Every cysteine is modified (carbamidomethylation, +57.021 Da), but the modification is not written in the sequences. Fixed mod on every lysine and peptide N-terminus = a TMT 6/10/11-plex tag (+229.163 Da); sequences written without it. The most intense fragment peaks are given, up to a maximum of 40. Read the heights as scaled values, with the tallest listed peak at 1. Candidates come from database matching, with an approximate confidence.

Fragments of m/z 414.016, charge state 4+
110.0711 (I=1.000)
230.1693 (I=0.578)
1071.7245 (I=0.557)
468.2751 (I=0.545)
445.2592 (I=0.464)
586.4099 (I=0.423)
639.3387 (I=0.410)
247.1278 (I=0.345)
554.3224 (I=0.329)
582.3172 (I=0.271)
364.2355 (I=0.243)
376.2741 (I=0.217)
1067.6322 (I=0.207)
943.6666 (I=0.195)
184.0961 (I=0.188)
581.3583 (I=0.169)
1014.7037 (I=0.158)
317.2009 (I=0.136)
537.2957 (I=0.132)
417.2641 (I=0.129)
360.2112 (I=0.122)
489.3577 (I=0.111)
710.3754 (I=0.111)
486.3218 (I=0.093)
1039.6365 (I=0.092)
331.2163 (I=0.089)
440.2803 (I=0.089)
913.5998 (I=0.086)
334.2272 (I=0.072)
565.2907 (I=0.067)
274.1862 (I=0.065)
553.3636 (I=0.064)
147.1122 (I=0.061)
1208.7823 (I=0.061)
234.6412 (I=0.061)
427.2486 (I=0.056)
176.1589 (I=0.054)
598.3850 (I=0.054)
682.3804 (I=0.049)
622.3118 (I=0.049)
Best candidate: SQHGAKPLK
Certainty: near certain
Mods: only the fixed ones; Share of listed intensity explained: 70%; Bonds covered: 8 of 8; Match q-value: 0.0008; Organism: Nematostella vectensis; Measured neutral mass: 1652.035 Da; Order not fixed by the main ion series: none
Peak assignments:
m/z 376.2741: y1
m/z 489.3577: y2
m/z 586.4099: y3
m/z 943.6666: y4
m/z 1014.7037: y5
m/z 1071.7245: y6
m/z 1208.7823: y7
m/z 317.2009: b1
m/z 445.2592: b2
m/z 582.3172: b3
m/z 639.3387: b4
m/z 710.3754: b5
m/z 1067.6322: b6
m/z 427.2486: b2-H2O
m/z 565.2907: b3-NH3
m/z 622.3118: b4-NH3
m/z 417.2641: a2
m/z 554.3224: a3
m/z 682.3804: a5
m/z 1039.6365: a6
m/z 486.3218: internal GAK
m/z 110.0711: immonium H
m/z 230.1693: intact tag

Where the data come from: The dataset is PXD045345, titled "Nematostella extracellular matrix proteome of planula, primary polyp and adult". Organism of origin: Nematostella vectensis. Recorded for this sample: material: decellularized mesoglea (extracellular matrix). Peptides were produced with trypsin as the protease. Mass spectrometer used: Q Exactive.